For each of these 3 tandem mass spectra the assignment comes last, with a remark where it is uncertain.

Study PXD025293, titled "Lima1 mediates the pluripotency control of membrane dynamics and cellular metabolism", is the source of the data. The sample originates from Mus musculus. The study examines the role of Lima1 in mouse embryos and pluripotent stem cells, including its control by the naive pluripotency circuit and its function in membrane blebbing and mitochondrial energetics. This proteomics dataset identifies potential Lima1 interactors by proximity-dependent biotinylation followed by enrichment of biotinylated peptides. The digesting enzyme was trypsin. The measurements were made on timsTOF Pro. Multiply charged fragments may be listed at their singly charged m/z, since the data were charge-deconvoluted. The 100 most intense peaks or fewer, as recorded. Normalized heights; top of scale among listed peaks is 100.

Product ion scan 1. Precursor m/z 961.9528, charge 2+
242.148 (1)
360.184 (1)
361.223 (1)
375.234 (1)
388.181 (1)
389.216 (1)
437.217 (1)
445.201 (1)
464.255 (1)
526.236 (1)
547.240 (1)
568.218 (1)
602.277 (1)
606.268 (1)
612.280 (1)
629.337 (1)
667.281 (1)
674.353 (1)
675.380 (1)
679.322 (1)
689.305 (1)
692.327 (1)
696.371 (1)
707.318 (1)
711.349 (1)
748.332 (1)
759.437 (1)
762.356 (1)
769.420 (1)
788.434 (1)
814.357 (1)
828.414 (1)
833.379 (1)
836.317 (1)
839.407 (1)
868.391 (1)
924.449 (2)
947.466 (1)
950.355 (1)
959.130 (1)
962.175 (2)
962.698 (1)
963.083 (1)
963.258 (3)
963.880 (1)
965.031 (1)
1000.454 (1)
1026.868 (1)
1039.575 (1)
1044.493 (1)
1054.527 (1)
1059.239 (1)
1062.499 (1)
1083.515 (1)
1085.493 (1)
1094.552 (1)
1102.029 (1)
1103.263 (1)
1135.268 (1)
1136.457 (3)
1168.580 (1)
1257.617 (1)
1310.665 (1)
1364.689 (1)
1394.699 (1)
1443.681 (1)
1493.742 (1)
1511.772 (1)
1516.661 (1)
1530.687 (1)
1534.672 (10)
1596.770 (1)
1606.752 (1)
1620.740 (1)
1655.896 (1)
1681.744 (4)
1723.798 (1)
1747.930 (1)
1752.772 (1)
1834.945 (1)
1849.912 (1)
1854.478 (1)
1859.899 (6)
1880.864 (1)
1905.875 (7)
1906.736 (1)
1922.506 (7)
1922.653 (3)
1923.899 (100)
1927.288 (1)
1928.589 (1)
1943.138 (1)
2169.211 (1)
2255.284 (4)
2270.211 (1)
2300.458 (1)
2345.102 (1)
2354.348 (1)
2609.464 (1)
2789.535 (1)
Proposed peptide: GIAFPTSISVNNC[Carbamidomethyl]VC[Carbamidomethyl]HF, 90%
Mods: carbamidomethylation on C13 and carbamidomethylation on C15; Formula: C84H127N23O25S2; Monoisotopic mass: 1921.8815 Da; Explained intensity: 12%; Protein: Proliferation-associated protein 2G4 (Pa2g4, P50580); Protein's organism: Mus musculus; Specificity: one end was not made by the enzyme
Ions assigned:
b3	242.148
a4	361.223
b4	389.216
b7	674.353
b8-H2O	769.420
y6	836.317
y7	950.355
y9	1136.457
b14-NH3	1443.681
y13-H2O	1516.661
y13	1534.672
b15	1620.740
y14	1681.744
y15	1752.772

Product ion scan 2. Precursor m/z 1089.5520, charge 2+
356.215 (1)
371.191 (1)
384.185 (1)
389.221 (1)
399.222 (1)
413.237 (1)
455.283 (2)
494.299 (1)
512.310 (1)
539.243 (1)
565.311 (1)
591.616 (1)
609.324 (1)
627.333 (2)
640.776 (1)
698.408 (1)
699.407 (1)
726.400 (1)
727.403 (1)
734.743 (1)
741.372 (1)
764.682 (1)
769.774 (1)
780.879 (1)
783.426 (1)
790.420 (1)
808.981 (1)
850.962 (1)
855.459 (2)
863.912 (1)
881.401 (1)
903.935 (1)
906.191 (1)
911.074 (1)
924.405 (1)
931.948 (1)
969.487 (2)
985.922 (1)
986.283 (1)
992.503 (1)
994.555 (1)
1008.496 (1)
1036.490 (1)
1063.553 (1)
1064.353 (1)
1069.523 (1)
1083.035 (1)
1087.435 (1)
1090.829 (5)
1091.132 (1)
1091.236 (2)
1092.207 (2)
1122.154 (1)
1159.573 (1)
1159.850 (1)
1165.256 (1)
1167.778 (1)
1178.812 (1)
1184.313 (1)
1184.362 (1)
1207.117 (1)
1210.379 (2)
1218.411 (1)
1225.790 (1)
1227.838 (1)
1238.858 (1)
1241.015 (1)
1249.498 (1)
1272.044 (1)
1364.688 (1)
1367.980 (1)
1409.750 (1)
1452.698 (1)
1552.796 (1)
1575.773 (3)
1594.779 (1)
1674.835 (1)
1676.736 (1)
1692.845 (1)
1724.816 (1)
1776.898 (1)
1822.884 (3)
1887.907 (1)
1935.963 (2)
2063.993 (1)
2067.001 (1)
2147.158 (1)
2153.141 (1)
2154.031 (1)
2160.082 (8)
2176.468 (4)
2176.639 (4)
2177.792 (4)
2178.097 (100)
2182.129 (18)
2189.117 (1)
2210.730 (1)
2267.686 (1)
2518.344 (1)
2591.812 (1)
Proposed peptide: EILVGDVGQT[Dehydrated]VDDPYTTFVK, 20%; or EILVGDVGQTVD[Dehydrated]DPYTTFVK, 5%; or EILVGDVGQTVDD[Dehydrated]PYTTFVK, 5%
Ions assigned (top candidate):
b3	356.215
b4	455.283
y4	494.299
b5	512.310
b6-H2O	609.324
b6	627.333
a7	698.408
b7	726.400
y6-NH3	741.372
b8	783.426
y7	855.459
y13	1452.698
y17	1822.884
y18	1935.963
prec	2178.097

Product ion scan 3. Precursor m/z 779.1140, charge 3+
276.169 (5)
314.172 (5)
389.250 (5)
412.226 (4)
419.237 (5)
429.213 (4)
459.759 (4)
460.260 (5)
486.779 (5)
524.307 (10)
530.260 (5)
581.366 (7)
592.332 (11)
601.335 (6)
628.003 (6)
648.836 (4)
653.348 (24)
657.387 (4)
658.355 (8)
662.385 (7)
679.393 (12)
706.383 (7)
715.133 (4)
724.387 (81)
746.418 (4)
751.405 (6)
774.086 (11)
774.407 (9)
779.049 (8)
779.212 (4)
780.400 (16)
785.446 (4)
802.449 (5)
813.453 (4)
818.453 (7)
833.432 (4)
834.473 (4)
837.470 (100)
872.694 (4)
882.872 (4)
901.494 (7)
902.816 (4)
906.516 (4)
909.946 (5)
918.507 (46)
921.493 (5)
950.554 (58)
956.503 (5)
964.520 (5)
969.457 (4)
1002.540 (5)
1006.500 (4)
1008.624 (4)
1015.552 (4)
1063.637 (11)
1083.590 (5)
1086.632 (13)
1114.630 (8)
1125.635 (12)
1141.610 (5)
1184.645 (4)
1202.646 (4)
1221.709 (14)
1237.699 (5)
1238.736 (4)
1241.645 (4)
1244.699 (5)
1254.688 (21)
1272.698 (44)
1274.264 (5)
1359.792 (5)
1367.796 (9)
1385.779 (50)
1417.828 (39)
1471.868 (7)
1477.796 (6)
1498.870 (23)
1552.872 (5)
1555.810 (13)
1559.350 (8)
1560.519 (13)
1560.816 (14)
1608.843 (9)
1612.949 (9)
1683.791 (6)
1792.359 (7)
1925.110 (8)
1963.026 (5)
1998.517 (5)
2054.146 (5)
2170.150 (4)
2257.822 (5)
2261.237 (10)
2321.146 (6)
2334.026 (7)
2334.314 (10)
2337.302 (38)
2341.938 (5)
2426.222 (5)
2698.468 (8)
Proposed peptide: IFKPSPFTPVSALLLAEIYTK, 99%
Mods: none; Formula: C114H179N23O29; Monoisotopic mass: 2334.3239 Da; Explained intensity: 56%; Protein: 4-trimethylaminobutyraldehyde dehydrogenase (Aldh9a1, Q9JLJ2); Protein's organism: Mus musculus; Specificity: one end was not made by the enzyme
Ions assigned:
internal FK	276.169
internal LAE	314.172
b3	389.250
y7++	419.237
internal PSPF	429.213
b8++	459.759
y4	524.307
internal PSPFT	530.260
internal PVSALL	581.366
b11-H2O++	592.332
b11++	601.335
y5	653.348
y6	724.387
y7	837.470
b17++	906.516
b8	918.507
y8	950.554
b9	1015.552
y9	1063.637
a10	1086.632
b10	1114.630
y11	1221.709
a12	1244.699
b12-H2O	1254.688
b12	1272.698
b13	1385.779
y13	1417.828
b14	1498.870
b18	1925.110